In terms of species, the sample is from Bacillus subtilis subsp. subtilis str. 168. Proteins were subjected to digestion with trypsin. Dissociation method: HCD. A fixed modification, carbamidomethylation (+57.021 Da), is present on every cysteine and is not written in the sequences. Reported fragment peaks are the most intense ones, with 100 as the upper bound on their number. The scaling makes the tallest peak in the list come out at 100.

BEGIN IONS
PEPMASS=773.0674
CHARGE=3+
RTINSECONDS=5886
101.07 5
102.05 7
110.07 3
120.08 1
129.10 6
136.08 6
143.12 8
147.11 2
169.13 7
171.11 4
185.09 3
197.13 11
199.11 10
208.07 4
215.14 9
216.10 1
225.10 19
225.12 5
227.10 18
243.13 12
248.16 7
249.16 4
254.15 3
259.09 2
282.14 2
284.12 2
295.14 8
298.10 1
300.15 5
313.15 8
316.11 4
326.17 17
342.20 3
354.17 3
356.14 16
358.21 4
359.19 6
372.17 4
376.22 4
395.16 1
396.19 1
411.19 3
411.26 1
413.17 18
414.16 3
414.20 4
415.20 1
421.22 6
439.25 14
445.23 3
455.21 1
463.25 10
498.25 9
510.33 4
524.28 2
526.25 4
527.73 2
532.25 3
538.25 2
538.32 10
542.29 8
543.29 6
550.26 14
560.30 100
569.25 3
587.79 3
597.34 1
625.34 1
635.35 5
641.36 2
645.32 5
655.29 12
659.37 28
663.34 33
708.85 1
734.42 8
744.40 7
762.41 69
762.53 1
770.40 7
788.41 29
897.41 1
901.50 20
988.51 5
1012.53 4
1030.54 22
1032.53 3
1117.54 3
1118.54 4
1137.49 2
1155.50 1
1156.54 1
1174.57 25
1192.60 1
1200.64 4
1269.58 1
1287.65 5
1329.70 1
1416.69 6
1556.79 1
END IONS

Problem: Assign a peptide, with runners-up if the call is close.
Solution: SHPVEIVPEEGIEIEVPSQTK
Reliability: confident, 99%

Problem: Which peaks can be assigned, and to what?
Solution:
101.07 immonium Q
102.05 immonium E
110.07 immonium H
129.10 y1-H2O
143.12 internal GI-CO
147.11 y1
169.13 internal PV-CO
171.11 internal GI
185.09 internal PS
197.13 internal PV
199.11 internal PE-CO
215.14 internal EI-CO
216.10 internal SQ
225.10 b2
225.12 internal EI-H2O
227.10 internal PE
243.13 internal EI
248.16 y2
259.09 internal EE
282.14 internal EGI-H2O
295.14 internal PSQ-H2O
298.10 internal EEG-H2O
300.15 internal EGI
313.15 internal PSQ
316.11 internal EEG
326.17 internal PVE
342.20 internal VEI
354.17 internal EIE-H2O
356.14 internal PEE
358.21 y3-H2O
359.19 y3-NH3
372.17 internal EIE
376.22 y3
413.17 internal PEEG
414.20 internal PSQT
421.22 b4
439.25 internal PVEI
445.23 y4-H2O
455.21 internal VPEE
463.25 y4
526.25 internal PEEGI
532.25 b5-H2O
538.32 internal PVEIV
542.29 y5-H2O
550.26 b5
560.30 y5
587.79 b11++
635.35 a6
641.36 y6-H2O
655.29 internal PEEGIE
659.37 y6
663.34 b6
708.85 b13++
734.42 a7
744.40 b7-H2O
762.41 b7
770.40 y7-H2O
788.41 y7
901.50 y8
988.51 b9
1012.53 y9-H2O
1030.54 y9
1117.54 b10
1118.54 b10 M+1
1174.57 b11
1200.64 y11
1287.65 b12
1416.69 b13

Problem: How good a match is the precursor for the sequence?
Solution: The calculated m/z equals 773.0689; accordingly, the error equals -2.0 ppm.